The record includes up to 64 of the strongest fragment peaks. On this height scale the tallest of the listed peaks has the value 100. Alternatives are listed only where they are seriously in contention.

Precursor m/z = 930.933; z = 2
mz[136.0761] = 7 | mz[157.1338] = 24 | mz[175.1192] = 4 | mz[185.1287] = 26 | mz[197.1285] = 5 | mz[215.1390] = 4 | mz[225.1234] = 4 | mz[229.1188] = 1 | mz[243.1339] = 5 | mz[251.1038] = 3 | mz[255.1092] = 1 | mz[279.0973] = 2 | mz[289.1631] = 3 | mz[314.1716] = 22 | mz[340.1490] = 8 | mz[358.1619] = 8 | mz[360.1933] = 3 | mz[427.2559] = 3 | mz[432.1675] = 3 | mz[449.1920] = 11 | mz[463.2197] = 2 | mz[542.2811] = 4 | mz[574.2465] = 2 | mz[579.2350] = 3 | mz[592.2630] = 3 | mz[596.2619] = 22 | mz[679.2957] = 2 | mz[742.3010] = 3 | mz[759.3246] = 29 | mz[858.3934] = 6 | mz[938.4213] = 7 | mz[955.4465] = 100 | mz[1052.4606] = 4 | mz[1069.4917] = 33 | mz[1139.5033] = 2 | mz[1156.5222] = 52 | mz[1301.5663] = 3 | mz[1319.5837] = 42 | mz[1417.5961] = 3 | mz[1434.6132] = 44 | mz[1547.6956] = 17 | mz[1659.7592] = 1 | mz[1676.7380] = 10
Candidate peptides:
1) AIELDYSNPVYFC[Carbamidomethyl]NR (prob. 0.99)
Bonds covered: 13 of 14 | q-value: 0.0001 | Protein: Small glutamine-rich tetratricopeptide repeat-containing protein alpha-like (LOC113499301, A0A7E5W4H2) | Location: 101-115 | Measured neutral mass: 1859.851 Da
Peak identities:
y1: 175.1192
y2: 289.1631
y3: 449.1920
y4: 596.2619
y5: 759.3246
y6: 858.3934
y7: 955.4465
y8: 1069.4917
y9: 1156.5222
y10: 1319.5837
y11: 1434.6132
y12: 1547.6956
y13: 1676.7380
b2: 185.1287
b3: 314.1716
b4: 427.2559
b5: 542.2811
y3-NH3: 432.1675
y4-NH3: 579.2350
y5-NH3: 742.3010
y7-NH3: 938.4213
y8-NH3: 1052.4606
y9-NH3: 1139.5033
y10-H2O: 1301.5663
y11-NH3: 1417.5961
a2: 157.1338
int(PV): 197.1285
int(IE-CO): 215.1390
int(IE-H2O): 225.1234
int(LD): 229.1188
int(IE): 243.1339
int(YS): 251.1038
int(DY): 279.0973
int(ELD-H2O): 340.1490
int(ELD): 358.1619
int(PVY): 360.1933
imm Y: 136.0761

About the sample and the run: Species listed for the study: Spodoptera frugiperda and Trichoplusia ni. Experimental condition: strain: High Five; material: cells; extract: tryptic peptides, high pH reversed-phase prefractionated; method: MaxQuant Andromeda peak list, HCD FTMS. The peptides result from digestion with trypsin. These are deconvoluted peaks, so an ion of higher charge, the precursor included, can appear at its 1+ m/z.